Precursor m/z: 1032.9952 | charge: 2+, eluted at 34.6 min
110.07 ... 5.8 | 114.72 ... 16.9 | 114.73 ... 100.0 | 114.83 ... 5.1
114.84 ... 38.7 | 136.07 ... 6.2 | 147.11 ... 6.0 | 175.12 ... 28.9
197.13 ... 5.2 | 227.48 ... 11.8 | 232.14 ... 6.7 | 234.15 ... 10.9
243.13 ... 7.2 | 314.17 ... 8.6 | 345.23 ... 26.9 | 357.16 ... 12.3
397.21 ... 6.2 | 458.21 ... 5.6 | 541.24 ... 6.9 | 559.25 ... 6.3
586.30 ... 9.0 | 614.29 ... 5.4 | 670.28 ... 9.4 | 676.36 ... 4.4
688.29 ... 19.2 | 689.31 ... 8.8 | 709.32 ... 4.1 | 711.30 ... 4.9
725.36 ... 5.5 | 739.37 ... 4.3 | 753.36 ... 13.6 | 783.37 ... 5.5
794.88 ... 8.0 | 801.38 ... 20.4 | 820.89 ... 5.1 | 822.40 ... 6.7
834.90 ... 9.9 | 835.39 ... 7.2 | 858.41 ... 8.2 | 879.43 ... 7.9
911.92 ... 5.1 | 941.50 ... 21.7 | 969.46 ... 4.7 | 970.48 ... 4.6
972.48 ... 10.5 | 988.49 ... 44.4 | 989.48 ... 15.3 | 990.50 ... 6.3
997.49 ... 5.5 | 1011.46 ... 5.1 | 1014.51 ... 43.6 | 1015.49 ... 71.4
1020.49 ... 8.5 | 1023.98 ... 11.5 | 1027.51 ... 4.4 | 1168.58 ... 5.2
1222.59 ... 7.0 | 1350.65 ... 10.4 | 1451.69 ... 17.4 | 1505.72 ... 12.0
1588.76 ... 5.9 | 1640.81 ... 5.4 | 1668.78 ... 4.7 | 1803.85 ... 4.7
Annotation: y12 1451.69, b13^2 753.36, b13 1505.72, precursor-H2O^2 1023.98, y2 234.15, y11 1350.65, b14^2 834.90, a5 586.30, b3 314.17, y8 1020.49, y13^2 794.88, b2 243.13, y10 1222.59, y3 397.21, immonium Y 136.07, y1 147.11, y13 1588.76, immonium H 110.07, b5 614.29, y15^2 911.92, y5 711.30, b14 1668.78
ID: LEAYHTQTTPLVEYYSK with a sodium ion in place of a proton (+21.982 Da); the site is not settled
ID confidence: very likely
Observed mass: 2063.976 Da

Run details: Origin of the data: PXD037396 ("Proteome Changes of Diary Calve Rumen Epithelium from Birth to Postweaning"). Organism(s): Bos taurus. Experimental condition: strain: Holstein; material: rumen epithelium. Digest: trypsin. The fragmentation method was HCD, and the measurements were made on Q Exactive HF.